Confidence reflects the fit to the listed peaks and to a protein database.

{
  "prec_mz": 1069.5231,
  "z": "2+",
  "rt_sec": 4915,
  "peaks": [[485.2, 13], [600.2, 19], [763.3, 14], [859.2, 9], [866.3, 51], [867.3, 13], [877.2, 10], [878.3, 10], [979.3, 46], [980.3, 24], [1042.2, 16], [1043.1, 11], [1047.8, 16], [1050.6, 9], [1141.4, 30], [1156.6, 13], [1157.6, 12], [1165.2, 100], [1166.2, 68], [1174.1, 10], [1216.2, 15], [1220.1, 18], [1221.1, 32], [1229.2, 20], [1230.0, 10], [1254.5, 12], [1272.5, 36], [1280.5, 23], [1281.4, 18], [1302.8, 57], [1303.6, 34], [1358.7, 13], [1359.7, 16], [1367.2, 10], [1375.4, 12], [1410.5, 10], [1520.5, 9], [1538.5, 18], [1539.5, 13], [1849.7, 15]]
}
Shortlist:
#1 DLQTEASLDSVLCYDPVAAK, high
Monoisotopic mass: 2137.0249 Da | Matched intensity: 45% | Backbone bonds with an ion: 7 of 19
Identified fragments: y5 = 485.2, y6 +D = 600.2, y7 +Y = 763.3, y8 +C = 866.3, y9 +L = 979.3, y12 +DSV = 1280.5, b12 = 1272.5, b13 +C = 1375.4, b14 +Y = 1538.5, b17 +DPV = 1849.7, b10-H2O = 1042.2, b11-H2O = 1141.4, b12-H2O = 1254.5, b14-H2O = 1520.5, y8 M+1 = 867.3, y9 M+1 = 980.3, b10-H2O M+1 = 1043.1, y12 M+1 = 1281.4, b14 M+1 = 1539.5

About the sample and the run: The digesting enzyme was trypsin. Note that fragmentation was by CID. Fragment m/z values are accurate only to about 0.5.